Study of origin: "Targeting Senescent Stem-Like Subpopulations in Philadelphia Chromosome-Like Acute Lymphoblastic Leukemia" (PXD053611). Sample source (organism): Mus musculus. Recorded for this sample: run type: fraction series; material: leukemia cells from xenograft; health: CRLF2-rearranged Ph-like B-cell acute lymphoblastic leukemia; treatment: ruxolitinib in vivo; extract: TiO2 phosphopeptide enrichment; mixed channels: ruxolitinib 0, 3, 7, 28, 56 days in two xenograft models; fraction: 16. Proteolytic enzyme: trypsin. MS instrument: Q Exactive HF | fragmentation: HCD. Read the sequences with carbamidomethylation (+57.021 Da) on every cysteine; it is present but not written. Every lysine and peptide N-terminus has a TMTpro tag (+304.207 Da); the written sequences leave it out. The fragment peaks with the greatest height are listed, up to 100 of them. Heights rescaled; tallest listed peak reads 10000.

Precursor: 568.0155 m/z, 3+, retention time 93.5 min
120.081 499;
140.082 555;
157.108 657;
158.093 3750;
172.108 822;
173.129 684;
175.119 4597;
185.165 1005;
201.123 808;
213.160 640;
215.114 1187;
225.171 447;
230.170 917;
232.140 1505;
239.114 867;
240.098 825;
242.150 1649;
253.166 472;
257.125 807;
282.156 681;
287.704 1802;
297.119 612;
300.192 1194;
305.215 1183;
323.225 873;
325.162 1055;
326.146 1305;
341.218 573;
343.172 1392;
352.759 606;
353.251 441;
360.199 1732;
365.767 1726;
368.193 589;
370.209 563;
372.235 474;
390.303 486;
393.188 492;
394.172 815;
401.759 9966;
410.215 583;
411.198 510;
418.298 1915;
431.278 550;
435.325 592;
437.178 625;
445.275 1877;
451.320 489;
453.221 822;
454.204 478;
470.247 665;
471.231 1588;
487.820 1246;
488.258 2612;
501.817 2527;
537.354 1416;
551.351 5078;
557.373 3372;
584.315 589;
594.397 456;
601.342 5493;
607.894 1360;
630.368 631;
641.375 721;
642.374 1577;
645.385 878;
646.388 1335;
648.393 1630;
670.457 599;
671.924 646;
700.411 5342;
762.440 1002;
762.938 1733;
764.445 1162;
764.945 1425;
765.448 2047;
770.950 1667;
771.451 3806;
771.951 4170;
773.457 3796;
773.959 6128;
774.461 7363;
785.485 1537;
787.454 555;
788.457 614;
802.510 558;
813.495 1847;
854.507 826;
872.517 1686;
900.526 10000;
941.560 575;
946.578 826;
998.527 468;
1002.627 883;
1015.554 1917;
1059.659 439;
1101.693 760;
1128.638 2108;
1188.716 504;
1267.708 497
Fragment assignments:
| m/z | ion |
|---|---|
| 175.119 | y1 +R |
| 232.140 | y2 +G |
| 360.199 | y3 +Q |
| 488.258 | y4 +Q |
| 601.342 | y5 +I |
| 700.411 | y6 +V |
| 813.495 | y7 +I |
| 900.526 | y8 +S |
| 1015.554 | y9 +D |
| 1128.638 | y10 +L |
| 418.298 | b1 +L |
| 287.704 | b2++ +R |
| 802.510 | b4 +LD |
| 401.759 | b4++ |
| 445.275 | b5++ +S |
| 1002.627 | b6 +I |
| 501.817 | b6++ |
| 1101.693 | b7 +V |
| 551.351 | b7++ |
| 607.894 | b8++ +I |
| 671.924 | b9++ +Q |
| 157.108 | y1-H2O |
| 158.093 | y1-NH3 |
| 215.114 | y2-NH3 |
| 343.172 | y3-NH3 |
| 470.247 | y4-H2O |
| 471.231 | y4-NH3 |
| 584.315 | y5-NH3 |
| 998.527 | y9-NH3 |
| 1267.708 | y11-NH3 |
| 557.373 | b2-NH3 |
| 670.457 | b3-NH3 |
| 785.485 | b4-NH3 |
| 872.517 | b5-NH3 |
| 390.303 | a1 |
| 173.129 | internal SI-CO |
| 185.165 | internal IV-CO |
| 201.123 | internal SI |
| 213.160 | internal IV |
| 242.150 | internal IQ |
| 257.125 | internal QQ |
| 300.192 | internal SIV |
| 341.218 | internal VIQ |
| 370.209 | internal IQQ |
| 305.215 | cleaved tag |
Best hit: LRLDSIVIQQGR - confident
Mods: only the fixed ones; Calculated monoisotopic mass: 1701.0222 Da; Matched intensity: 57%; Backbone bonds with an ion: 11 of 11; Precursor neutral mass: 1701.025 Da; Residues the ladder does not order: none